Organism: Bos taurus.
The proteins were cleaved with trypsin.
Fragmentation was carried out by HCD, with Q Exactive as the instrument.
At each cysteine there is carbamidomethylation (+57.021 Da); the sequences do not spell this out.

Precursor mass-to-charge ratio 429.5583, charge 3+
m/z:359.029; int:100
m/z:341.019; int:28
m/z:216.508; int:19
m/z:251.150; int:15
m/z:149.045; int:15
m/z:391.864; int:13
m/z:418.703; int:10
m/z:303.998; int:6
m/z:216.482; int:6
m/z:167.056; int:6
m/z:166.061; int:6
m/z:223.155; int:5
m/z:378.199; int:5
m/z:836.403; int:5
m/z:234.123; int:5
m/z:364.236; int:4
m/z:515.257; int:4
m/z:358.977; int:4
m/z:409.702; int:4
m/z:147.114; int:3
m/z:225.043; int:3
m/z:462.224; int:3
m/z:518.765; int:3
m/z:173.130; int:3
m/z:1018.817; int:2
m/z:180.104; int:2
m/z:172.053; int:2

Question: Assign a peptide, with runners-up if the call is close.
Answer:
- IHLSPSHHSGSK - 0.99

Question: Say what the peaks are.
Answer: {"147.114": "y1", "223.155": "a2", "251.150": "b2", "364.236": "b3", "378.199": "y4", "391.864": "y11+++", "409.702": "y8-H2O++", "418.703": "y8++", "462.224": "y9++", "515.257": "y5", "518.765": "y10++", "836.403": "y8"}